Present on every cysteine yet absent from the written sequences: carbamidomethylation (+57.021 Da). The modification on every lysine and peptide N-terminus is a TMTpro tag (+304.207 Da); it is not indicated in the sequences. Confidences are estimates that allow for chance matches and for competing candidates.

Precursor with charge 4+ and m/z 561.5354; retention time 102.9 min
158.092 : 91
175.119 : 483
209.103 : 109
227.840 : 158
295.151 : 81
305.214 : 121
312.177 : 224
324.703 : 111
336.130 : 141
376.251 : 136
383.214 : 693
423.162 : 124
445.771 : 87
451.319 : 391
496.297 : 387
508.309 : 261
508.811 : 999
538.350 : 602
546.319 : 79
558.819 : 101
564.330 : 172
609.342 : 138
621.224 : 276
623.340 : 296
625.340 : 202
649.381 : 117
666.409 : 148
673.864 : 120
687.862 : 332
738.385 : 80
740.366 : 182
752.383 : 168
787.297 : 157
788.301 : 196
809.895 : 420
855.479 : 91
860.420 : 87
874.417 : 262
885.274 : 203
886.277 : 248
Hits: {"ATSLGRPEEEEDELAHR": "99%"}
Modifications: only the fixed ones
Formula: C87[13C]7H152N26[15N]2O35
Monoisotopic mass: 2242.1150 Da
Mass error: -1.1 ppm
Intensity explained: 50%
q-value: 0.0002
Source protein: Oxygen-dependent coproporphyrinogen-III oxidase, mitochondrial (CPOX, P36551)
Protein positions: 110-126
Observed mass: 2242.112 Da
Fragment annotation:
158.092: y1-NH3+
175.119: y1+
209.103: int(AH)
295.151: y2-NH3+
305.214: whole tag
312.177: y2+
376.251: b1+
383.214: y3+
445.771: b6++
496.297: y4+
546.319: b3-H2O+
558.819: b8++
564.330: b3+
623.340: b9++
625.340: y5+
687.862: b10++
740.366: y6+
752.383: b11++
809.895: b12++
874.417: b13++

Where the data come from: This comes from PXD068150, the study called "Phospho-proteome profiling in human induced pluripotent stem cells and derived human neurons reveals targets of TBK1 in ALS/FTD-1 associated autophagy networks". The origin of the sample is Homo sapiens. Recorded for this sample: method: TMTpro 18-plex, Orbitrap HCD MS2. Enzyme: trypsin. How were the ions fragmented? By HCD.